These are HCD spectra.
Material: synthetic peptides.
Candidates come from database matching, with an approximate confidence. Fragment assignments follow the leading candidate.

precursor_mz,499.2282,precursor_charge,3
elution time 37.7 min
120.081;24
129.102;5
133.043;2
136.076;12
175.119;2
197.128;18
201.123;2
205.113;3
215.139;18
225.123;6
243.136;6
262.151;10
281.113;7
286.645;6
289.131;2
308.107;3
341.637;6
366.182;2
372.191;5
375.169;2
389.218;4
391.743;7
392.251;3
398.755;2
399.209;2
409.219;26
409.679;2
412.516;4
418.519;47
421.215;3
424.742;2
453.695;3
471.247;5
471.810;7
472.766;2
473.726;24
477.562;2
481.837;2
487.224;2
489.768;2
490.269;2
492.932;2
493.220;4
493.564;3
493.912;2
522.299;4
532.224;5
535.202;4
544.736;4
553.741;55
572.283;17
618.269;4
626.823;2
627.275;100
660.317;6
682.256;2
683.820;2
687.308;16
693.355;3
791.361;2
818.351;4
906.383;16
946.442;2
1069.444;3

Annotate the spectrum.
175.119 y1, 262.151 y2, 409.219 y3, 205.113 y3 2+, 572.283 y4, 286.645 y4 2+, 687.308 y5, 818.351 y6, 409.679 y6 2+, 946.442 y7, 473.726 y7 2+, 553.741 y8 2+, 627.275 y9 2+, 418.519 y9 3+, 683.820 y10 2+, 243.136 b2, 544.736 y8-H2O 2+, 618.269 y9-H2O 2+, 225.123 b2-H2O, 372.191 b3-H2O, 532.224 b4-H2O, 660.317 b5-H2O, 791.361 b6-H2O, 906.383 b7-H2O, 453.695 b7-H2O 2+, 1069.444 b8-H2O, 215.139 a2, 493.220 p-H2O 3+, 289.131 internal C(cam)K, 308.107 internal FC(cam), 375.169 internal KMD, 535.202 internal C(cam)KMD, 120.081 F immonium, 133.043 C(cam) immonium, 136.076 Y immonium

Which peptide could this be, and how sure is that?
EIFC(cam)KMDYFSR, firm